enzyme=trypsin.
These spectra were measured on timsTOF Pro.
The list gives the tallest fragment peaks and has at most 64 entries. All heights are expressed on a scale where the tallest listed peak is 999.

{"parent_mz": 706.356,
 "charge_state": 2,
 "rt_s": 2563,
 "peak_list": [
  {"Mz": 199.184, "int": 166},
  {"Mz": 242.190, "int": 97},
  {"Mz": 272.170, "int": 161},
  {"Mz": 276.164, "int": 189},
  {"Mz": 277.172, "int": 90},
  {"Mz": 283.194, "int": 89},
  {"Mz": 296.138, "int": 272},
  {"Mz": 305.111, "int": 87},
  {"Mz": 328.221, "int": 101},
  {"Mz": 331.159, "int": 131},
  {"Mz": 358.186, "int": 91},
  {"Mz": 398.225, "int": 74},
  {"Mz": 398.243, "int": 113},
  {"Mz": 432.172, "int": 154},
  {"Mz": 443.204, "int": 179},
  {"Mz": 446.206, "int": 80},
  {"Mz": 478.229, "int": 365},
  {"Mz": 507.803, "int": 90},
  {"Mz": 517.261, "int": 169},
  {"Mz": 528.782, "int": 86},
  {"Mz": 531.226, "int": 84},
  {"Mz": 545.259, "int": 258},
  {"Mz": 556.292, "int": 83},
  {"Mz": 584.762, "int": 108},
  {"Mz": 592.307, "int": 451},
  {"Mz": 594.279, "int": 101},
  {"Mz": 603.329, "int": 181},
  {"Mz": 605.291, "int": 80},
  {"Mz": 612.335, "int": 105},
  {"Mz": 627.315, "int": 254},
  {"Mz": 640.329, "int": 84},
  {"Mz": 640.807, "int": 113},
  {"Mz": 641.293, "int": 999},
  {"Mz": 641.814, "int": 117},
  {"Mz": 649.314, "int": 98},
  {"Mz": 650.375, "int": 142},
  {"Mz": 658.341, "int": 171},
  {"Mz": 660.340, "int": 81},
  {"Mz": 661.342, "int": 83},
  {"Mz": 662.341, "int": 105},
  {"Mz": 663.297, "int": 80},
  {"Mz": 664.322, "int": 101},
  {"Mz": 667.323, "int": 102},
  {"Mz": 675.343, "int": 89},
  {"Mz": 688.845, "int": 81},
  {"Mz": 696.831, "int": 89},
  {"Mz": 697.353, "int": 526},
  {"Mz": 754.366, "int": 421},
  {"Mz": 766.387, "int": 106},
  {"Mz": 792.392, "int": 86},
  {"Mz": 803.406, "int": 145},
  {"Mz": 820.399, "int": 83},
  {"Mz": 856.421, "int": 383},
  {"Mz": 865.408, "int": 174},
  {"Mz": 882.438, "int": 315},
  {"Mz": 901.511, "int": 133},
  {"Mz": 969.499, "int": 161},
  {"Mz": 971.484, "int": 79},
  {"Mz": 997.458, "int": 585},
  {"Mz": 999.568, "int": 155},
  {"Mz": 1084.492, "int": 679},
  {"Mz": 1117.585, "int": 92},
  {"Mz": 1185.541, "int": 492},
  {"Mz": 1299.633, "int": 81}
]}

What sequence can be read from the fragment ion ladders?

With a charge of 2+, the precursor at m/z 706.356 amounts to 1410.697 Da as a neutral molecule.

Start at 19.018 (water plus a proton) and follow the y series from the C-terminus:
y2 276.164: +257.146 = perhaps E + K, or R + T (order unknown)
y4 478.229: +202.065 = perhaps A + M, or D + S (order unknown)
y5 641.293: +163.064 = Y
y6 754.366: +113.073 = L/I
y7 882.438: +128.072 = Q
y8 997.458: +115.020 = D
y9 1084.492: +87.034 = S
y10 1185.541: +101.049 = T
Difference between MH+ and the last y ion: 226.16 = perhaps L/I + L/I

b ions read from the N-terminal end; the starting point is a proton (1.007):
b ion 328.221: +327.214 = a stretch of undetermined residues
b ion 658.341: +330.120 = a stretch of undetermined residues

These steps get as far as {226.16}TSDQLY{202.065}{257.146}, leaving the gaps open. Mass does not tell L from I, so L stands for either.

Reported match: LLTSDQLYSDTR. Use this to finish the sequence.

Gap 226.16 -> LL (226.168)
Gap 202.065 -> SD (202.059)
Gap 257.146 -> TR (257.149)
The whole peptide comes to 1410.699 Da, against 1410.697 measured.

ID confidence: 99%
Peak identities: y2 (276.164) | y4 (478.229) | y5 (641.293) | y6 (754.366) | y7 (882.438) | y8 (997.458) | y9 (1084.492) | y10 (1185.541) | b3 (328.221) | b6 (658.341) | y7-NH3 (865.408) | y10-NH3 2+ (584.762) | y11-H2O 2+ (640.807) | b6-H2O (640.329) | a2 (199.184) | parent-H2O 2+ (697.353) | int TSDQ (432.172)